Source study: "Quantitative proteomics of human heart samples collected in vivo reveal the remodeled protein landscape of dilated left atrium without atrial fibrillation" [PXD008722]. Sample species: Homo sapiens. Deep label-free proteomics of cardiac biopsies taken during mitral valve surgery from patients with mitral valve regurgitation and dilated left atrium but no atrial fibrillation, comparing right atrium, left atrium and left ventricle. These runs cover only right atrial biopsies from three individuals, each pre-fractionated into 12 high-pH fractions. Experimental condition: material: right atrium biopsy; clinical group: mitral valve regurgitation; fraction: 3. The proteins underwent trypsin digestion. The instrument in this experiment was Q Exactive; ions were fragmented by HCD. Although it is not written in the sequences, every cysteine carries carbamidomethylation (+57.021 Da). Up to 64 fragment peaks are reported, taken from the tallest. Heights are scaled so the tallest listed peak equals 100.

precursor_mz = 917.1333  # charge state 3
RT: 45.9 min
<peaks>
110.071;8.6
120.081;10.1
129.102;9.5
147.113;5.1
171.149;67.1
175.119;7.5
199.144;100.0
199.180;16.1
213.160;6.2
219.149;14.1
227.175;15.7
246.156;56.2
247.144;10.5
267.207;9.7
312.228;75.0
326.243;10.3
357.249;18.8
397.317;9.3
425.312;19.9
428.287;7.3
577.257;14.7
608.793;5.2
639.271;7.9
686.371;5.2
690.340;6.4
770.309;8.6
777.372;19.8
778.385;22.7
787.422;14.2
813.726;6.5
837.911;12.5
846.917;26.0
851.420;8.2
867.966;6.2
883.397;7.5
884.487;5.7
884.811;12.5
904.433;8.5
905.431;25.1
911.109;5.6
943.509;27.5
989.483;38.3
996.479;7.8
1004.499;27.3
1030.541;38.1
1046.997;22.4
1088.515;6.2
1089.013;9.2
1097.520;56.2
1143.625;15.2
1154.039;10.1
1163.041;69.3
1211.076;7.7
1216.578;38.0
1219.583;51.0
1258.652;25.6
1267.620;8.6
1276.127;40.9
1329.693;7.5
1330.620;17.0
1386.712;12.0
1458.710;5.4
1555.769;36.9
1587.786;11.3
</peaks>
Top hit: VVLLMTDGIDHPKNPDVQSISEDAR
Conf.: almost certain, 99%
Next best: none in contention
Modifications: none
Chemical formula: C117H193N33O41S
Cleavages seen: 19 of 24
Species: Homo sapiens
Fragment matches:
<peaks>
110.071;8.6 "H immonium"
120.081;10.1 "unassigned"
129.102;9.5 "unassigned"
147.113;5.1 "unassigned"
171.149;67.1 "a2"
175.119;7.5 "y1"
199.144;100.0 "b2"
199.180;16.1 "internal LL-CO"
213.160;6.2 "internal VL"
219.149;14.1 "unassigned"
227.175;15.7 "internal LL"
246.156;56.2 "y2"
247.144;10.5 "unassigned"
267.207;9.7 "unassigned"
312.228;75.0 "b3"
326.243;10.3 "internal VLL"
357.249;18.8 "unassigned"
397.317;9.3 "a4"
425.312;19.9 "b4"
428.287;7.3 "unassigned"
577.257;14.7 "y5"
608.793;5.2 "y11++"
639.271;7.9 "unassigned"
686.371;5.2 "unassigned"
690.340;6.4 "y6"
770.309;8.6 "unassigned"
777.372;19.8 "y7"
778.385;22.7 "y14++"
787.422;14.2 "unassigned"
813.726;6.5 "unassigned"
837.911;12.5 "y15-H2O++"
846.917;26.0 "y15++"
851.420;8.2 "unassigned"
867.966;6.2 "unassigned"
883.397;7.5 "unassigned"
884.487;5.7 "unassigned"
884.811;12.5 "unassigned"
904.433;8.5 "y16++"
905.431;25.1 "y8"
911.109;5.6 "unassigned"
943.509;27.5 "unassigned"
989.483;38.3 "y18++"
996.479;7.8 "unassigned"
1004.499;27.3 "y9"
1030.541;38.1 "unassigned"
1046.997;22.4 "y19++"
1088.515;6.2 "y20-H2O++"
1089.013;9.2 "y20-NH3++"
1097.520;56.2 "y20++"
1143.625;15.2 "unassigned"
1154.039;10.1 "y21-H2O++"
1163.041;69.3 "y21++"
1211.076;7.7 "y22-NH3++"
1216.578;38.0 "y11"
1219.583;51.0 "y22++"
1258.652;25.6 "unassigned"
1267.620;8.6 "y23-NH3++"
1276.127;40.9 "y23++"
1329.693;7.5 "unassigned"
1330.620;17.0 "y12"
1386.712;12.0 "unassigned"
1458.710;5.4 "y13"
1555.769;36.9 "y14"
1587.786;11.3 "unassigned"
</peaks>